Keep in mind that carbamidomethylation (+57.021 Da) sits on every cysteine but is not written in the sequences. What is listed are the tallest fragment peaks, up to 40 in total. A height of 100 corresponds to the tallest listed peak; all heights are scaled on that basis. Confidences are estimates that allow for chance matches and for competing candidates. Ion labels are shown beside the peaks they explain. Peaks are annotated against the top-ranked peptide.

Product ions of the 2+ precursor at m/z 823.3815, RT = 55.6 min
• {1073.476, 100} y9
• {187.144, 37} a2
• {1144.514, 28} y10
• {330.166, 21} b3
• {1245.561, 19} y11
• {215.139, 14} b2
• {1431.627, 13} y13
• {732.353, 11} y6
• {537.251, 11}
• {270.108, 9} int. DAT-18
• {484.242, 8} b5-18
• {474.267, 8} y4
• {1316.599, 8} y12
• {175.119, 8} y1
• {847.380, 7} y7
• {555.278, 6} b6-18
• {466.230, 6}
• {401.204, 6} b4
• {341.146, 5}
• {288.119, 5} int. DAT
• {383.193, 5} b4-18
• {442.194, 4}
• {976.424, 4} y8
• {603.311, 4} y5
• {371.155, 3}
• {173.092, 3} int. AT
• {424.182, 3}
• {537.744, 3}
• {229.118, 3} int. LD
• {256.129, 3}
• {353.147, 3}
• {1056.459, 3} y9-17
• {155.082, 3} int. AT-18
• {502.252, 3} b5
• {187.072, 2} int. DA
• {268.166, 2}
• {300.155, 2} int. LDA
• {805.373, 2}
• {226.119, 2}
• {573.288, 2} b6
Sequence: TLDATAPEDEEGIER - very high, 99%
Modified residues: none; Calculated mass: 1644.7479 Da; Precursor mass error: +0.3 ppm; Share of listed intensity explained: 88%; Cleavages seen: 11 of 14; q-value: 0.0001; Order not fixed by the main ion series: T1-L2, G12-E14

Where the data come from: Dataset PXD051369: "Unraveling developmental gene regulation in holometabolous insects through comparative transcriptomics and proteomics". The specimen is from Bombyx mori. Sample conditions: material: whole animal; time: egg, freshly laid (white); stage: egg. The proteins were cleaved with trypsin. Instrument: Orbitrap Exploris 480; fragmentation: HCD.